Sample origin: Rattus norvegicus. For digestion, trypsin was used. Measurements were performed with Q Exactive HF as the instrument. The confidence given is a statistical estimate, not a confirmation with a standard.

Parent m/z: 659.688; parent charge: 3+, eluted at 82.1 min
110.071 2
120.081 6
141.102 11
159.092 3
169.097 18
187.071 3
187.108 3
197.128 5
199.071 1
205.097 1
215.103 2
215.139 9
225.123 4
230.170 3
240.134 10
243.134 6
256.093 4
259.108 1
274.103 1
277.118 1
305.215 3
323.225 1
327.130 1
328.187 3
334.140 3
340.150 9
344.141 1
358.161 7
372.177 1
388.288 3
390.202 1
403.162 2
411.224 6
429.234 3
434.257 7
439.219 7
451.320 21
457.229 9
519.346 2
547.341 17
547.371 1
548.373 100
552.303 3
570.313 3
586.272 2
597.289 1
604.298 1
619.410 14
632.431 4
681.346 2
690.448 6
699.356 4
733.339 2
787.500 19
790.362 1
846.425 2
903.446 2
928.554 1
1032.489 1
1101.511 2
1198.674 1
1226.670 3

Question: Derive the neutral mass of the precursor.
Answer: The value is 1976.042 Da, the product of (m/z − 1.00728) and 3.

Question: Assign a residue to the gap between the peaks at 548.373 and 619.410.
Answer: The separation is 71.037, consistent with alanine (A) at residue mass 71.037.

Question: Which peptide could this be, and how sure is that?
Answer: EIDVLEFGESAPAAPK[TMTpro] - 0.99

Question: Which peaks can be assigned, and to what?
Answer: 120.081 is immonium F; 141.102 is internal AP-CO; 169.097 is internal AP; 187.071 is internal GE; 187.108 is internal DV-CO; 205.097 is internal FG; 215.103 is internal DV; 215.139 is a2; 225.123 is b2-H2O; 240.134 is internal APA; 243.134 is b2; 256.093 is internal GES-H2O; 259.108 is internal EF-H2O; 274.103 is internal GES; 277.118 is internal EF; 305.215 is intact tag; 328.187 is internal IDV; 334.140 is internal EFG; 340.150 is b3-H2O; 358.161 is b3; 390.202 is internal LEF; 429.234 is a4; 439.219 is b4-H2O; 451.320 is y1; 457.229 is b4; 548.373 is y2; 552.303 is b5-H2O; 570.313 is b5; 619.410 is y3; 681.346 is b6-H2O; 690.448 is y4; 699.356 is b6; 787.500 is y5; 846.425 is b7; 903.446 is b8; 1032.489 is b9; 1101.511 is b10-H2O

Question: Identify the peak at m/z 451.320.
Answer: The peak at m/z 451.320 is y1: the last residue (K), charge 1+.

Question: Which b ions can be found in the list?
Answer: b2, b3, b4, b5, b6, b7, b8 and b9.

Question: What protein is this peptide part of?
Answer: Paralemmin-1 (Palm, Q920Q0), residues 94 to 109.